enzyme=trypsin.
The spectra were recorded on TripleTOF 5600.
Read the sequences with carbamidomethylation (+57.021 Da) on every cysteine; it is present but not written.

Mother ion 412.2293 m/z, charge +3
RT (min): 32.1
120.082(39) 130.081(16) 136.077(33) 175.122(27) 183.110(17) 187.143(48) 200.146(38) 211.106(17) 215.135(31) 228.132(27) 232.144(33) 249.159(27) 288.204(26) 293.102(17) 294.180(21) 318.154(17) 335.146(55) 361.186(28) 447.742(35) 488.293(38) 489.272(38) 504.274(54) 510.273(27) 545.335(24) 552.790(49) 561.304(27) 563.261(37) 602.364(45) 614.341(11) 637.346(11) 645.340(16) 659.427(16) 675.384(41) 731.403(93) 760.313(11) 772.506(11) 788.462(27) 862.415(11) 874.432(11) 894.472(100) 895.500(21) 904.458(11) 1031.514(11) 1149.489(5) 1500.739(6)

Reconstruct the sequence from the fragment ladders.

With m/z 412.2293 and charge 3+, the precursor has a neutral mass of 1233.666 Da.

With water plus a proton (19.018) as the starting point, the y ladder from the C-terminus reads:
y1 175.122: +156.104 = R
y2 232.144: +57.022 = G
y3 361.186: +129.042 = E
y4 489.272: +128.086 = K
y5 602.364: +113.092 = L/I
y6 731.403: +129.039 = E
y7 894.472: +163.069 = Y
How far from the last y ion to MH+? 340.20 = a gap, left open

b ladder, starting at 1.007 for a proton, read from the N-terminus:
b2 228.132: +227.125 = perhaps A + R, or L/I + N, or Q + V (order unknown)
b4 504.274: +276.142 = perhaps L/I + Y (order unknown)

Given the precursor mass, the b ion at 228.132 and the y ion at 894.472 break bonds that are 113.08 apart: L/I

Putting the steps together: <227.125>LYELKEGR. This is not a full sequence. I and L are not distinguished.

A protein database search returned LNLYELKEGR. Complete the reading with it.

227.125 Da is LN, whose residues add up to 227.127.
The whole peptide comes to 1233.672 Da, against 1233.666 measured.

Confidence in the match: 0.99
Annotated peaks:
136.077,immonium Y
175.122,y1
211.106,b2-NH3
228.132,b2
232.144,y2
361.186,y3
447.742,y7^2
489.272,y4
504.274,b4
552.790,y9-NH3^2
561.304,y9^2
602.364,y5
731.403,y6
894.472,y7